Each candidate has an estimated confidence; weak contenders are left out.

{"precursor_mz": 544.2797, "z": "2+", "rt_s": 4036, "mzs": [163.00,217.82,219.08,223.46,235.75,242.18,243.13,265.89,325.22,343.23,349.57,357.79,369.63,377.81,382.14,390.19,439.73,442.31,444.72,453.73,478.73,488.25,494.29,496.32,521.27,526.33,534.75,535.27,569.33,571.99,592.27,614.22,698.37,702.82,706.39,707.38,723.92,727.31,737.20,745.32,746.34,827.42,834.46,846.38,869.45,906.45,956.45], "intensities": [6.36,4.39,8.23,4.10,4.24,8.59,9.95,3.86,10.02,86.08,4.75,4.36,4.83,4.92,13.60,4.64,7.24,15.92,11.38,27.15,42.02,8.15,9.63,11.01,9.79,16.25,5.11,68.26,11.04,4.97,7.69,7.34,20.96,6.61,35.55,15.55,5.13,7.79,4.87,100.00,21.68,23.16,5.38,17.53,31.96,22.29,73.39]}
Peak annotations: 390.19 = y3 | 745.32 = y6 | 846.38 = y7 | 242.18 = b2 | 343.23 = b3 | 569.33 = b5 | 698.37 = b6 | 827.42 = b7 | 956.45 = b8 | 478.73 = b8++ | 243.13 = y2-H2O | 727.31 = y6-H2O | 325.22 = b3-H2O | 535.27 = parent-H2O++
Call: KLTPEEEEI (very high)
Modifications: none
Elemental formula: C47H78N10O19
Intensity explained: 58%
Bond coverage: 6 of 8
From protein: Small ribosomal subunit protein eS8 (RPS8, P62241)
Position in protein: 128-136
Measured neutral mass: 1086.545 Da
Order not shown by the fragments: K1-L2, P4-E5

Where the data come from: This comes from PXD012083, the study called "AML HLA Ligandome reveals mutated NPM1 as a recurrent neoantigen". Sample species: Homo sapiens. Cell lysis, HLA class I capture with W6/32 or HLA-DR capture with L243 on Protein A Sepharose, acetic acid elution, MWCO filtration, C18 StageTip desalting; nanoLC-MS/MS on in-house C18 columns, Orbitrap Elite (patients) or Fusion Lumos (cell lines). Conditions of this sample: material: peripheral blood mononuclear cells; clinical group: acute myeloid leukemia; extract: HLA-bound peptides (immunoprecipitation). No protease was used to prepare these peptides. Spectra were acquired by CID fragmentation.